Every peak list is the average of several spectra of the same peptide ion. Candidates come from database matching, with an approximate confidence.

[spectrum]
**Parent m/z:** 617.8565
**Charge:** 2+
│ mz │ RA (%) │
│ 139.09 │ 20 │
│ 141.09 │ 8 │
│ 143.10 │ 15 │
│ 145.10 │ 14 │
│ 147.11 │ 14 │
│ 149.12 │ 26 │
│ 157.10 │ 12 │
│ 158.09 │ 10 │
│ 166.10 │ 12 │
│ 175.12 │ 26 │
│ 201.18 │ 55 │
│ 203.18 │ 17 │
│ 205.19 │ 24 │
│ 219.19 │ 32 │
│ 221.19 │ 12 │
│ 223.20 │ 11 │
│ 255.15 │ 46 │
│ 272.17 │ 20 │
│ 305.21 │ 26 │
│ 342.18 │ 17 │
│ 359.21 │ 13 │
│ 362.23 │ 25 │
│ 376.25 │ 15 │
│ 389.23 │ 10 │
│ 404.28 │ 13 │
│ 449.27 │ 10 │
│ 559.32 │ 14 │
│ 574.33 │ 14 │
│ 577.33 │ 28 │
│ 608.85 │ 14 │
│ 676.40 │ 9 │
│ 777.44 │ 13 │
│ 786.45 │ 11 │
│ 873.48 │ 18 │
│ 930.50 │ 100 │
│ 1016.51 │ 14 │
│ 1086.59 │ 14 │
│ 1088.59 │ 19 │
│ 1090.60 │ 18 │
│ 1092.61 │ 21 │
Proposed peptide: [iTRAQ8plex]-GSQVTVSPR
Conf.: 99%
Alternative assignments: n/a
PTMs: an iTRAQ 8-plex tag on the N-terminus | Cleavages seen: 8 of 8 | Protein: Outer membrane lipoprotein SlyB (slyB, P0A905) | Taxon: Escherichia coli | Stretches of unproven order: none
Fragment matches: 158.09 is y1-NH3, 175.12 is y1, 255.15 is y2-NH3, 272.17 is y2, 305.21 is intact tag, 342.18 is y3-NH3, 359.21 is y3, 362.23 is b1, 449.27 is b2, 559.32 is y5, 577.33 is b3, 608.85 is prec-H2O++, 676.40 is b4, 777.44 is b5, 786.45 is y7, 873.48 is y8

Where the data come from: The sample under study is from Escherichia coli. The peptide ions were fragmented by HCD.